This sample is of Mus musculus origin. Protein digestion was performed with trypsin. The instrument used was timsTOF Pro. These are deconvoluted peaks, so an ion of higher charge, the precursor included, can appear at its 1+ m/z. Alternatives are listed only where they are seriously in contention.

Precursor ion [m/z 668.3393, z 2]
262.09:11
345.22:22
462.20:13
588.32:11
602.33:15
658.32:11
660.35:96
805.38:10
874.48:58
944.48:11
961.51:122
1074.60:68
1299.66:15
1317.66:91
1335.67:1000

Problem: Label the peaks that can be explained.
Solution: 345.22 = y(3), 660.35 = y(5), 874.48 = y(6), 961.51 = y(7), 1074.60 = y(8), 588.32 = y(9)(2+), 262.09 = b(2), 462.20 = b(4), 805.38 = b(6), 944.48 = y(7)-17, 658.32 = b(5)-18, 1335.67 = precursor

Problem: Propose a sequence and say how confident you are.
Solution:
* C[+57.0215]TLSK[+86.0368]EWGLR [90%]

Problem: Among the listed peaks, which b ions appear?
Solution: b2, b4 and b6.

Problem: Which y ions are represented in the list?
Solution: y3, y5, y6, y7, y8 and y9.

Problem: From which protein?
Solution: NADPH-dependent 3-keto-steroid reductase Hsd3b4 (Hsd3b4, Q61767), residues 270 to 279 (not unique: other genes encoding it, 1).

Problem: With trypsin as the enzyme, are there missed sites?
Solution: Missed sites: 0.